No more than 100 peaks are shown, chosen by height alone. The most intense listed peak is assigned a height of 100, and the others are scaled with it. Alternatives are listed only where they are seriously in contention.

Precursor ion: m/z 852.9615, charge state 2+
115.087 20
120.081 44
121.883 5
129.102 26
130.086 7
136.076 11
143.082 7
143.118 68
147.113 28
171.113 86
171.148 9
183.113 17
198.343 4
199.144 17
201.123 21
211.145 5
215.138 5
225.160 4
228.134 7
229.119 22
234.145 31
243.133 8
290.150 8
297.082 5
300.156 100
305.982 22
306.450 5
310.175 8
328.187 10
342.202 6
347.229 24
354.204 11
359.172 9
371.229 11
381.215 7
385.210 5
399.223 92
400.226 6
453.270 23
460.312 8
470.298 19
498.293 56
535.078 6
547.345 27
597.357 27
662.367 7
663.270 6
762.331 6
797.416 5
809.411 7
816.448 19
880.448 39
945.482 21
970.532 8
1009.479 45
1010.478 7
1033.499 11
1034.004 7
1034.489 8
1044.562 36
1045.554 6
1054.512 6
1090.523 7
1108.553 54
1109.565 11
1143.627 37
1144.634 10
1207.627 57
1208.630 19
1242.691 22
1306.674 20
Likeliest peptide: GLEVVVVEAM(+15.99)DSILSK
How sure: 99%
Runners-up: nothing close
Mods: oxidation on M10; Theoretical neutral mass: 1703.9015 Da; Bond coverage: 14 of 15; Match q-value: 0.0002
Fragment annotation: y1-18 129.102, y1-17 130.086, a2 143.118, y1 147.113, b2 171.113, VV-28 internal 171.148, SI-18 internal 183.113, VV internal 199.144, SI internal 201.123, LE-28 internal 215.138, EV internal 229.119, y2 234.145, LE internal 243.133, b3 300.156, EVV-18 internal 310.175, EVV internal 328.187, LEV internal 342.202, y3 347.229, a4 371.229, b4-18 381.215, b4 399.223, b4 iso1 400.226, y4 460.312, a5 470.298, b5 498.293, y5 547.345, b6 597.357, y6 662.367, y7 809.411, y8-64 816.448, y8 880.448, y9-64 945.482, y9 1009.479, y9 iso1 1010.478, y10-64 1044.562, y10 1108.553, y10 iso1 1109.565, y11-64 1143.627, y11-64 iso1 1144.634, y11 1207.627, y11 iso1 1208.630, y12-64 1242.691, y12 1306.674

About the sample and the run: Organism of origin: Clostridioides difficile 630. The sample: strain: 630; material: spores; extract: total spore proteins, urea 8 M. Enzyme: trypsin. Setup: Q Exactive HF, HCD.